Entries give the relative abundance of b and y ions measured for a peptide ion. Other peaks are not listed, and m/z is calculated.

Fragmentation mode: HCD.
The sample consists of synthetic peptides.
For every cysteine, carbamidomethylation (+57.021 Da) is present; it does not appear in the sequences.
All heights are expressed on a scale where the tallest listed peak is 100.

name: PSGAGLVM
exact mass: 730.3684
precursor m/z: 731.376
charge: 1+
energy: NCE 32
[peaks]
peak 483.256 / 100 = b6+
peak 370.172 / 43 = b5+
peak 313.151 / 40 = b4+
peak 582.325 / 39 = b7+
peak 242.114 / 24 = b3+
peak 249.127 / 14 = y2+
peak 185.092 / 10 = b2+

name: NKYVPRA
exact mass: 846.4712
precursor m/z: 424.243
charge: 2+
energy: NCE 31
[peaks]
peak 605.341 / 100 = y5+
peak 442.277 / 39 = y4+
peak 367.221 / 20 = y6++
peak 343.209 / 19 = y3+
peak 243.145 / 16 = b2+
peak 406.208 / 12 = b3+
peak 505.277 / 3 = b4+
peak 733.436 / 1 = y6+

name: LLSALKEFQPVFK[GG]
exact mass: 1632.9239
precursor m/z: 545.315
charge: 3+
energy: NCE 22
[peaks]
peak 704.385 / 100 = y11++
peak 604.345 / 35 = y4+
peak 227.175 / 32 = b2+
peak 408.224 / 20 = y2+
peak 302.676 / 14 = y4++
peak 261.156 / 12 = y1+
peak 760.927 / 12 = y12++
peak 1030.593 / 10 = b9+
peak 515.800 / 9 = b9++
peak 507.293 / 7 = y3+
peak 660.869 / 5 = y10++
peak 625.351 / 4 = y9++
peak 314.207 / 3 = b3+
peak 564.327 / 3 = b10++
peak 568.809 / 3 = y8++
peak 902.535 / 3 = b8+
peak 687.395 / 2 = b12++
peak 732.404 / 2 = y5+
peak 385.245 / 1 = b4+
peak 498.329 / 1 = b5+
peak 613.861 / 1 = b11++
peak 1008.515 / 1 = y7+

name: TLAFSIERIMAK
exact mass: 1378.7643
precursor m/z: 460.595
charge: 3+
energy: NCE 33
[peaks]
peak 583.324 / 100 = y10++
peak 947.534 / 74 = y8+
peak 547.805 / 57 = y9++
peak 215.139 / 51 = b2+
peak 474.271 / 41 = y8++
peak 147.113 / 29 = y1+
peak 747.418 / 28 = y6+
peak 218.150 / 26 = y2+
peak 860.502 / 21 = y7+
peak 618.376 / 11 = y5+
peak 349.190 / 9 = y3+
peak 430.755 / 8 = y7++
peak 639.866 / 8 = y11++
peak 286.176 / 6 = b3+
peak 1094.603 / 6 = y9+
peak 462.274 / 3 = y4+
peak 374.213 / 2 = y6++

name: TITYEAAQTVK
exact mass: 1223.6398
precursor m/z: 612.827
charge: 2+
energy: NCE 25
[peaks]
peak 1010.515 / 100 = y9+
peak 215.139 / 36 = b2+
peak 746.404 / 27 = y7+
peak 909.468 / 25 = y8+
peak 617.362 / 17 = y6+
peak 316.187 / 13 = b3+
peak 505.761 / 12 = y9++
peak 546.325 / 8 = y5+
peak 347.229 / 4 = y3+
peak 147.113 / 3 = y1+
peak 475.287 / 3 = y4+
peak 562.303 / 2 = y10++
peak 455.237 / 1 = y8++
peak 479.250 / 1 = b4+
peak 608.293 / 1 = b5+

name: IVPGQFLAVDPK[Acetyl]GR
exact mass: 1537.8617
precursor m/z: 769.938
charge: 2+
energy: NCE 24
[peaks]
peak 663.862 / 100 = y12++
peak 614.326 / 9 = y5+
peak 713.394 / 9 = y6+
peak 784.431 / 8 = y7+
peak 499.299 / 7 = y4+
peak 1326.716 / 6 = y12+
peak 897.515 / 5 = y8+
peak 1044.584 / 4 = y9+
peak 213.160 / 2 = b2+

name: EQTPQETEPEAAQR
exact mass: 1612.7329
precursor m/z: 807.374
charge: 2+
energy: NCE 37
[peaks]
peak 671.347 / 100 = y6+
peak 1255.591 / 55 = y11+
peak 901.437 / 45 = y8+
peak 1030.480 / 41 = y9+
peak 258.108 / 25 = b2+
peak 445.252 / 23 = y4+
peak 800.390 / 21 = y7+
peak 1158.539 / 13 = y10+
peak 628.299 / 12 = y11++
peak 175.119 / 11 = y1+
peak 374.215 / 8 = y3+
peak 456.209 / 8 = b4+
peak 359.156 / 7 = b3+
peak 303.178 / 6 = y2+
peak 1356.639 / 6 = y12+
peak 574.294 / 3 = y5+
peak 678.823 / 2 = y12++

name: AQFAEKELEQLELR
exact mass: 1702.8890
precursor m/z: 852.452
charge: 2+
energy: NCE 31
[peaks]
peak 200.103 / 100 = b2+
peak 1029.557 / 100 = y8+
peak 752.904 / 92 = y12++
peak 1157.652 / 83 = y9+
peak 1286.695 / 80 = y10+
peak 900.515 / 72 = y7+
peak 347.171 / 60 = b3+
peak 1357.732 / 59 = y11+
peak 1504.801 / 47 = y12+
peak 288.203 / 43 = y2+
peak 787.431 / 43 = y6+
peak 658.388 / 37 = y5+
peak 804.389 / 30 = b7+
peak 679.370 / 29 = y11++
peak 418.208 / 23 = b4+
peak 175.119 / 22 = y1+
peak 547.251 / 20 = b5+
peak 417.246 / 18 = y3+
peak 579.330 / 18 = y9++
peak 530.330 / 14 = y4+
peak 816.933 / 12 = y13++
peak 643.851 / 10 = y10++
peak 917.473 / 10 = b8+
peak 1046.515 / 9 = b9+
peak 1416.701 / 8 = b12+
peak 675.346 / 7 = b6+
peak 1174.574 / 5 = b10+
peak 1529.785 / 4 = b13+
peak 587.791 / 3 = b10++

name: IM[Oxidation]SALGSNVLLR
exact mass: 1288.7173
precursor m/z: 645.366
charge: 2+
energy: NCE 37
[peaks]
peak 1029.605 / 100 = y10+
peak 758.452 / 79 = y7+
peak 871.536 / 49 = y8+
peak 942.573 / 27 = y9+
peak 175.119 / 21 = y1+
peak 261.127 / 21 = b2+
peak 348.159 / 12 = b3+
peak 701.430 / 12 = y6+
peak 288.203 / 7 = y2+
peak 401.287 / 6 = y3+
peak 419.196 / 6 = b4+
peak 614.398 / 5 = y5+
peak 500.355 / 4 = y4+
peak 1176.641 / 2 = y11+

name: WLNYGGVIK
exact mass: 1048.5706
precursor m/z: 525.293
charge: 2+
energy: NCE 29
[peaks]
peak 750.414 / 100 = y7+
peak 863.499 / 44 = y8+
peak 636.372 / 24 = y6+
peak 300.171 / 18 = b2+
peak 473.308 / 15 = y5+
peak 147.113 / 8 = y1+
peak 260.197 / 7 = y2+
peak 414.214 / 4 = b3+
peak 416.287 / 3 = y4+
peak 359.265 / 2 = y3+